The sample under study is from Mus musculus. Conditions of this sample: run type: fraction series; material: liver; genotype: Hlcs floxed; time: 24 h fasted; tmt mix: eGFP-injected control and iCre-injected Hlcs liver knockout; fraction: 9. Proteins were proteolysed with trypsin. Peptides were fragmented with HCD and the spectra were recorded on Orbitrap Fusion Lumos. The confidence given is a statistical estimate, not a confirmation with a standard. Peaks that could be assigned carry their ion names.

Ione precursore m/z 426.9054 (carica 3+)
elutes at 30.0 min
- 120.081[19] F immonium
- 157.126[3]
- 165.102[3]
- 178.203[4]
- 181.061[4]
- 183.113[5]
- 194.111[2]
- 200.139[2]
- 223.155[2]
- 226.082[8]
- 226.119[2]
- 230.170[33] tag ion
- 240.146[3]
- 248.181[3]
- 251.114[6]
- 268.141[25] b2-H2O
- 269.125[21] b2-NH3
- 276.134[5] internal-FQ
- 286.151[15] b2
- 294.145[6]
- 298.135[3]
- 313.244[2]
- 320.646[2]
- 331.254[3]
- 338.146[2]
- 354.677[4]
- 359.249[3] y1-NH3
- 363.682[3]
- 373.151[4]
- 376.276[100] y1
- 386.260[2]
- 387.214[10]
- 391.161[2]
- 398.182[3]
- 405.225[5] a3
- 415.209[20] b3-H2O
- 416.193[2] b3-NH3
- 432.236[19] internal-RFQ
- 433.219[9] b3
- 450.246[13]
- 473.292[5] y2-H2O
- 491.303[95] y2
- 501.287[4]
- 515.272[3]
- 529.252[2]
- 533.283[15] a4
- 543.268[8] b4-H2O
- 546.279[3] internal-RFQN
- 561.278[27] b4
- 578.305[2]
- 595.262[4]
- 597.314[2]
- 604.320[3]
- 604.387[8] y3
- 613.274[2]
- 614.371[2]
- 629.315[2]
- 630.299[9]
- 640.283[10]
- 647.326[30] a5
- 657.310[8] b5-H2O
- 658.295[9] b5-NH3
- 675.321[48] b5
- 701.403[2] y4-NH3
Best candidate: ERFQNLDK[TMT6plex] (confidence 99%)
Elemental formula: C53[13C]4H92N15[15N]O17
Mass error: +1.0 ppm
Explained intensity: 78%
Bond coverage: 6 of 7
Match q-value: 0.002
Precursor neutral mass: 1277.694 Da